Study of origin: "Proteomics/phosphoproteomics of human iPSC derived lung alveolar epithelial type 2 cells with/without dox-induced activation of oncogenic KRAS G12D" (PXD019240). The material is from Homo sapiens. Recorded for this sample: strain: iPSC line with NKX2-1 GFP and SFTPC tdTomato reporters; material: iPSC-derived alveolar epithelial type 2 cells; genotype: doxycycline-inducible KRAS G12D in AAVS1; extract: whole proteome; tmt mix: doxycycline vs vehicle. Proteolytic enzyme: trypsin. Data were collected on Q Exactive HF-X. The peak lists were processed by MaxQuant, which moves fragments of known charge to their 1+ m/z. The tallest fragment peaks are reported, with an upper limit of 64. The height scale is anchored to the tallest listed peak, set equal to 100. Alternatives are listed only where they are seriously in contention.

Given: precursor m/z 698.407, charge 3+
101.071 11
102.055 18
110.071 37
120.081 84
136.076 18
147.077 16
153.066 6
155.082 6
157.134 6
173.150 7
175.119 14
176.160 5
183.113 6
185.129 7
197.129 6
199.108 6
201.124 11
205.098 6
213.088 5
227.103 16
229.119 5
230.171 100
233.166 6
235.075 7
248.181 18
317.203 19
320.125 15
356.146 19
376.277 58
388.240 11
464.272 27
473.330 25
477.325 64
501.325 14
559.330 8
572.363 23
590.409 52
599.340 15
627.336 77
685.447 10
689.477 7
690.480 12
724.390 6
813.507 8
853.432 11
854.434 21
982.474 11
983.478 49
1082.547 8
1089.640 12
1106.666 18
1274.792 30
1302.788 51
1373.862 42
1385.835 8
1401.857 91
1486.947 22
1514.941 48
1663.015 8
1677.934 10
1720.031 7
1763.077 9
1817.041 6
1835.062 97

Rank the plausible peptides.
(tmt)-SALALQHRPVVLFGDLAG (prob. 0.99)

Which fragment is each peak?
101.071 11 imm(Q)
102.055 18 ?
110.071 37 imm(H)
120.081 84 imm(F)
136.076 18 ?
147.077 16 y2
153.066 6 ?
155.082 6 ?
157.134 6 ?
173.150 7 ?
175.119 14 ?
176.160 5 ?
183.113 6 ?
185.129 7 ?
197.129 6 ?
199.108 6 ?
201.124 11 ?
205.098 6 ?
213.088 5 ?
227.103 16 ?
229.119 5 ?
230.171 100 whole tag
233.166 6 ?
235.075 7 ?
248.181 18 ?
317.203 19 b1
320.125 15 internal-FGD
356.146 19 ?
376.277 58 ?
388.240 11 b2
464.272 27 ?
473.330 25 a3
477.325 64 ?
501.325 14 b3
559.330 8 ?
572.363 23 b4
590.409 52 ?
599.340 15 ?
627.336 77 ?
685.447 10 b5
689.477 7 ?
690.480 12 ?
724.390 6 ?
813.507 8 b6
853.432 11 ?
854.434 21 ?
982.474 11 ?
983.478 49 ?
1082.547 8 ?
1089.640 12 b8-NH3
1106.666 18 b8
1274.792 30 a10
1302.788 51 b10
1373.862 42 a11
1385.835 8 ?
1401.857 91 b11
1486.947 22 a12
1514.941 48 b12
1663.015 8 ?
1677.934 10 ?
1720.031 7 ?
1763.077 9 ?
1817.041 6 b15-NH3
1835.062 97 ?

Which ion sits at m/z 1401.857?
The identity of the m/z 1401.857 peak is b11: the first 11 residues (SALALQHRPVV), charge 1+.

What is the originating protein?
Epididymis-specific alpha-mannosidase (MAN2B2, Q9Y2E5), residues 838 to 855.

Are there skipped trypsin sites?
None.